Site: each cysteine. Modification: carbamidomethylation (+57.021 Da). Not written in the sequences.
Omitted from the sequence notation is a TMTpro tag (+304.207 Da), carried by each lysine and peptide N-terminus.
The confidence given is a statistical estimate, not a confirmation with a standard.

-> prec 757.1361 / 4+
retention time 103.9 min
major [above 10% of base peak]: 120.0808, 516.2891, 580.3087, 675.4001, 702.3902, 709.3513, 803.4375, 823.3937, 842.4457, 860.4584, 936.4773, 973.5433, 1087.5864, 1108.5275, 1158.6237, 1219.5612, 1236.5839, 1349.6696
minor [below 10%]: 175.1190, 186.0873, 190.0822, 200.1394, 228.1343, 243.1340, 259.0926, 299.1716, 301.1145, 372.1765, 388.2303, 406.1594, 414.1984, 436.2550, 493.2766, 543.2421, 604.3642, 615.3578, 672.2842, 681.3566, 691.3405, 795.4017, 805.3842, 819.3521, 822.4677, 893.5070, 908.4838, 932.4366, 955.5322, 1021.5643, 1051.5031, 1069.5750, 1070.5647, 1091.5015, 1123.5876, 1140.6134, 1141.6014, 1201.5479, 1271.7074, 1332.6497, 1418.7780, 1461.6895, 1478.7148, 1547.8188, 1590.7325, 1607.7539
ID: MGSENLN[Deamidated]GQLEEFLANIGTSVQNVR
Conf.: 98%
Modifications: deamidation on N7; Theoretical neutral mass: 3024.5147 Da; Error: +0.2 ppm; Intensity explained: 92%; Bond coverage: 23 of 24; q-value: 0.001; Source protein: Adaptor protein, phosphotyrosine interacting with PH domain and leucine zipper 1 (Appl1, A0ABK0M7T7); Taxon: Rattus norvegicus; Residues whose order the peaks leave open: N23-V24
Annotation:
| m/z | ion |
|---|---|
| 860.4584 | y8+ |
| 823.3937 | b5+ |
| 936.4773 | b6+ |
| 709.3513 | b4+ |
| 120.0808 | imm. F |
| 1087.5864 | y10+ |
| 1158.6237 | y11+ |
| 803.4375 | y7+ |
| 702.3902 | y6+ |
| 580.3087 | b3+ |
| 842.4457 | y8-H2O+ |
| 973.5433 | y9+ |
| 1236.5839 | b9+ |
| 1349.6696 | b10+ |
| 1108.5275 | b8+ |
| 516.2891 | y4+ |
| 1219.5612 | b9-NH3+ |
| 436.2550 | b1+ |
| 301.1145 | int N[Deamidated]GQ |
| 615.3578 | y5+ |
| 493.2766 | b2+ |
| 1271.7074 | y12+ |
| 175.1190 | y1+ |
| 691.3405 | b4-H2O+ |
| 1141.6014 | y11-NH3+ |
| 1332.6497 | b10-NH3+ |
| 200.1394 | int NL-CO |
| 259.0926 | int EE |
| 1091.5015 | b8-NH3+ |
| 186.0873 | int GQ |
| 1590.7325 | b12-NH3+ |
| 1418.7780 | y13+ |
| 243.1340 | int LE |
| 795.4017 | a5+ |
| 372.1765 | int LEE |
| 955.5322 | y9-H2O+ |
| 681.3566 | a4+ |
| 805.3842 | b5-H2O+ |
| 1461.6895 | b11-NH3+ |
| 388.2303 | y3+ |
| 1070.5647 | y10-NH3+ |
| 908.4838 | a6+ |
| 406.1594 | int EEF |
| 299.1716 | int GQL |
| 414.1984 | int LN[Deamidated]GQ |
| 1051.5031 | b7+ |
| 1547.8188 | y14+ |
| 1478.7148 | b11+ |
| 228.1343 | int NL |
| 1069.5750 | y10-H2O+ |
| 1607.7539 | b12+ |
| 1140.6134 | y11-H2O+ |

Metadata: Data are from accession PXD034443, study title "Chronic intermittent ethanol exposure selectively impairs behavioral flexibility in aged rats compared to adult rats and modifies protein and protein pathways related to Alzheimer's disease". Biological source: Rattus norvegicus. Recorded for this sample: material: hippocampus; time: aged (70 weeks old at start); tmt mix: ethanol gavage and water gavage rats; fraction: 4. Proteolytic enzyme: trypsin. Instrument: Q Exactive HF.